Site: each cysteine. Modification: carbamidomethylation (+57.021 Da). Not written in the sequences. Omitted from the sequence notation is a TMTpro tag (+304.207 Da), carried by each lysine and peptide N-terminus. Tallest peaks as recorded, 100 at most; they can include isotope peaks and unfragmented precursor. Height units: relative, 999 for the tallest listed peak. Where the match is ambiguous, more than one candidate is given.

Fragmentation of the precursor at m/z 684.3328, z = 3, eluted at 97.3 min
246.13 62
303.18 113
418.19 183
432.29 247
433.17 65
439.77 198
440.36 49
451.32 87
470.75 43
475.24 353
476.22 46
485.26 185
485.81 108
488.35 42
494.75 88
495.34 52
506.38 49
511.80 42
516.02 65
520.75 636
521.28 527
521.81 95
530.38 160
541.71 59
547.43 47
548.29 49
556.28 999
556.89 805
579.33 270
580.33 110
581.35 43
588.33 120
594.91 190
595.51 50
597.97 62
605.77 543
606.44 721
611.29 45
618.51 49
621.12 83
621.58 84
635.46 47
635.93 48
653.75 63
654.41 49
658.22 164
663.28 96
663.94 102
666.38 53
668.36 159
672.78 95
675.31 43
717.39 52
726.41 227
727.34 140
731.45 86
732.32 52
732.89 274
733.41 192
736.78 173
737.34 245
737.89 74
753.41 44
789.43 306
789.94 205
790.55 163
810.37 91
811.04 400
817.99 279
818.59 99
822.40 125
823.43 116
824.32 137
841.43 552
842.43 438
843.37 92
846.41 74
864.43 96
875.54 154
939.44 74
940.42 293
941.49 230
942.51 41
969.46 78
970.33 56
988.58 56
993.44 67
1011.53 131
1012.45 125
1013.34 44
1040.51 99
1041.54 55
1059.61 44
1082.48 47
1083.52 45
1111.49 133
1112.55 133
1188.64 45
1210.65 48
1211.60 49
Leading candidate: LEDCFAAVDFFEQR (0.99)
Mods: only the fixed ones; Elemental formula: C86[13C]7H136N20[15N]2O28S; Mass error: -1.2 ppm; Source protein: ATP/GTP-binding protein (KY5_7163, A0A291QKF9); Protein positions: 115-128; Measured neutral mass: 2049.977 Da
Assigned peaks: 303.18 -> y2, 418.19 -> b1, 432.29 -> y3, 433.17 -> y3 13C, 470.75 -> y7++, 506.38 -> y8++, 520.75 -> b6++, 541.71 -> y9++, 547.43 -> b2, 556.28 -> b7++, 579.33 -> y4, 580.33 -> y4 13C, 605.77 -> b8++, 663.28 -> b9++, 726.41 -> y5, 727.34 -> y5 13C, 737.34 -> b10++, 810.37 -> b11++, 822.40 -> b4, 841.43 -> y6, 940.42 -> y7, 969.46 -> b5, 970.33 -> b5 13C, 1011.53 -> y8, 1040.51 -> b6, 1041.54 -> b6 13C, 1082.48 -> y9, 1111.49 -> b7, 1210.65 -> b8, 1211.60 -> y10-H2O

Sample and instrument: The sample material stems from Streptomyces formicae. Recorded for this sample: material: whole-cell biomass; medium: SFM agar; time: 5 days growth. The proteins had been digested by trypsin. Instrument used: Orbitrap Eclipse. Fragmentation used: CID. Low-resolution MS/MS; allow 0.5 m/z on fragment masses.